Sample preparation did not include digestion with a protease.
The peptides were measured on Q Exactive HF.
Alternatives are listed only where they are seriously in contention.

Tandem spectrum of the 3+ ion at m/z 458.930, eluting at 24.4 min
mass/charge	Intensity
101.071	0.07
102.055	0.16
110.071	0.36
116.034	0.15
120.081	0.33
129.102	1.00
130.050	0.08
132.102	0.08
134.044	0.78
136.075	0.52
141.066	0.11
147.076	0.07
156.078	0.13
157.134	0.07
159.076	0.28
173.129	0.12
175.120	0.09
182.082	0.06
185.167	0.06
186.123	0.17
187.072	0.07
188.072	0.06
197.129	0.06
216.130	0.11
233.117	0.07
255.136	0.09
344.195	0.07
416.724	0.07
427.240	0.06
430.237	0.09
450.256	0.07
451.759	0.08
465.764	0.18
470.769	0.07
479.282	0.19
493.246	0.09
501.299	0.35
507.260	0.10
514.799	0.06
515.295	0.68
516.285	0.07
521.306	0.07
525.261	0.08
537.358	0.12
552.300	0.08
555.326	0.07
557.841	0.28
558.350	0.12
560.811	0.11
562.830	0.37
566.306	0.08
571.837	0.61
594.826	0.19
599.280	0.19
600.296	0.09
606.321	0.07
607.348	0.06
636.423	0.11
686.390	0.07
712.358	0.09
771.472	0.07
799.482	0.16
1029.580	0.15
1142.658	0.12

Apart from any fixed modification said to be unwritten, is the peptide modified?
No, none.

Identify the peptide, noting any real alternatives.
TGGKYVPRAVLVD
Reliability: secure, 99%
Not ruled out: -

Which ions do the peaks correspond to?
{"y1-H2O+": 116.034, "y1+": 134.044, "Y immonium": 136.075, "b2-H2O+": 141.066, "b2+": 159.076, "int. GK": 186.123, "int. VP": 197.129, "y2+": 233.117, "b4+": 344.195, "b8++": 430.237, "b9++": 465.764, "b5+": 507.260, "b10++": 515.295, "b11-H2O++": 562.830, "b11++": 571.837, "b6+": 606.321, "b10+": 1029.580, "b11+": 1142.658}

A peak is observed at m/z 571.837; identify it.
The signal at m/z 571.837 is annotated b11++: the first 11 residues (TGGKYVPRAVL), charge 2+.

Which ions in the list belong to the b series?
b2, b4, b5, b6, b8, b9, b10 and b11.

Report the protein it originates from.
Tubulin beta-4B chain (TUBB4B, P68371), residues 55 to 67.